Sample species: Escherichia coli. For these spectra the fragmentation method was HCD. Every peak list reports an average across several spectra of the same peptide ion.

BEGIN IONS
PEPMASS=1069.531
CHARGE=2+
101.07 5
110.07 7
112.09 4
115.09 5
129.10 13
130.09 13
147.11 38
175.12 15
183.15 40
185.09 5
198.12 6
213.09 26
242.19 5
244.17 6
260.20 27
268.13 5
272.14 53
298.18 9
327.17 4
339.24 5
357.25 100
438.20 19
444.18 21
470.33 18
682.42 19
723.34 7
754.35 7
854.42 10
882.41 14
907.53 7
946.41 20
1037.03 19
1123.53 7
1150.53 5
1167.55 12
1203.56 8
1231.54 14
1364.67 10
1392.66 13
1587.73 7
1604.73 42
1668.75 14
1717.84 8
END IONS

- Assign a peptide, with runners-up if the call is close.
  RN(+0.98)GDM(+15.99)LNQPSTPQPDIPLK
Posterior probability: 0.99

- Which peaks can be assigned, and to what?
  147.11 [y1], 260.20 [y2], 357.25 [y3], 470.33 [y4], 682.42 [y6], 907.53 [y8], 272.14 [b2], 444.18 [b4], 946.41 [b8], 1231.54 [b11], 1668.75 [b15], 129.10 [y1-H2O], 130.09 [y1-NH3], 242.19 [y2-H2O], 339.24 [y3-H2O], 754.35 [b7-CH4SO], 1167.55 [b11-CH4SO], 1392.66 [b13-CH4SO], 1604.73 [b15-CH4SO], 882.41 [b16-H2O(2+)], 185.09 [internal PS], 213.09 [internal PD], 327.17 [internal TPQ], 438.20 [internal PQPD], 101.07 [imm(Q)], 112.09 [imm(R-NH3)]

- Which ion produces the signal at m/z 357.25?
  That's y3 at m/z 357.25, in other words the last 3 residues (PLK), charge 1+.

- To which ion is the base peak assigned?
  m/z 357.25 is due to y3, that is, the last 3 residues (PLK), charge 1+.

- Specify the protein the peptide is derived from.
  Uncharacterized protein YhhA (yhhA, P0ADX7), residues 124 to 142.